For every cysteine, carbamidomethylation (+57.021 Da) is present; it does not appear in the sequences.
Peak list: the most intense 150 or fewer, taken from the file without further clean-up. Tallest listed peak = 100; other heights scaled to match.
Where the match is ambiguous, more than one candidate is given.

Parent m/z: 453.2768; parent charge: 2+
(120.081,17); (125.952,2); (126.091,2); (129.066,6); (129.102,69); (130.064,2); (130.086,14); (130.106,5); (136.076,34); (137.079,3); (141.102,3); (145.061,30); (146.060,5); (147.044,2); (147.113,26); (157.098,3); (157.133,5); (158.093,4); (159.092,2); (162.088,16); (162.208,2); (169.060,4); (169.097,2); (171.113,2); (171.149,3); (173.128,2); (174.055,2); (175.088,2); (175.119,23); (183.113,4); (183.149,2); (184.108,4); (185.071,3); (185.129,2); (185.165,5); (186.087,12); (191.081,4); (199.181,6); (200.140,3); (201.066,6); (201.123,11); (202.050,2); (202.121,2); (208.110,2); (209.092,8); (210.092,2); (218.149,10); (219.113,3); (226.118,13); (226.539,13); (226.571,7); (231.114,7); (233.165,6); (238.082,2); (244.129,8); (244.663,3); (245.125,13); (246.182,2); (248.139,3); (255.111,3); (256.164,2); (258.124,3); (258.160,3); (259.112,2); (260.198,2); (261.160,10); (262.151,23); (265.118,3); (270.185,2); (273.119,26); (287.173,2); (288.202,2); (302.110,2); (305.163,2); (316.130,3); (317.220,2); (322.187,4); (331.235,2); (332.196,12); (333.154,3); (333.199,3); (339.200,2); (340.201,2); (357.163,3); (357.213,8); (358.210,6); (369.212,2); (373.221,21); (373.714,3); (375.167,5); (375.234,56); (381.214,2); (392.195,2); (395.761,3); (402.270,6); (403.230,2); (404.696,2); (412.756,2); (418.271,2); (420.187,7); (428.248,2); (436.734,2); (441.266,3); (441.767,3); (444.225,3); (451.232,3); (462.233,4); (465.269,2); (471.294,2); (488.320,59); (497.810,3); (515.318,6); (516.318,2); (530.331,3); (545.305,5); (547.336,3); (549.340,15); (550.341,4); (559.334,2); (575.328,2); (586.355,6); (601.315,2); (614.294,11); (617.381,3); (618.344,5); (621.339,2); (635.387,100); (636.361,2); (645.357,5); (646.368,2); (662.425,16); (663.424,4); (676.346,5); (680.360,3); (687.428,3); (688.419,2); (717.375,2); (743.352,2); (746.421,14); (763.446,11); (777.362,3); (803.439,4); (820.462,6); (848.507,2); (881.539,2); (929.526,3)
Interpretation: DKIFALAK
Match confidence: high, 99%
Elemental formula: C43H72N10O11; Monoisotopic mass: 904.5382 Da; Precursor mass error: +0.9 ppm; Taxon: Fervidobacterium pennivorans; Order not shown by the fragments: none
Assignments:
120.081  imm F
129.102  y_1-H2O
130.086  y_1-NH3
130.106  y_1-H2O isotope
147.113  y_1
200.140  y_2-H2O
201.123  y_2-NH3
218.149  y_2
226.118  b_2-H2O
244.129  b_2
331.235  y_3
339.200  b_3-H2O
357.213  b_3
395.761  y_7^2
402.270  y_4
549.340  y_5
550.341  y_5 isotope
662.425  y_6
663.424  y_6 isotope
Likely also present: SGQFIISR, charge 2, m/z 454.25; its peaks: b_2 145.061, y_1 175.119, y_2 262.151, b_3 273.119, y_3 375.234, b_4 420.187, y_4 488.320, y_5 635.387, y_6 763.446, y_7 820.462

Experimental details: The sample was obtained from Fervidobacterium pennivorans DSM 9078. Sample details: strain: DSM 9078; genome: CP003260. Protease for the digest: trypsin. The experiment used Orbitrap Exploris 480 as its mass spectrometer.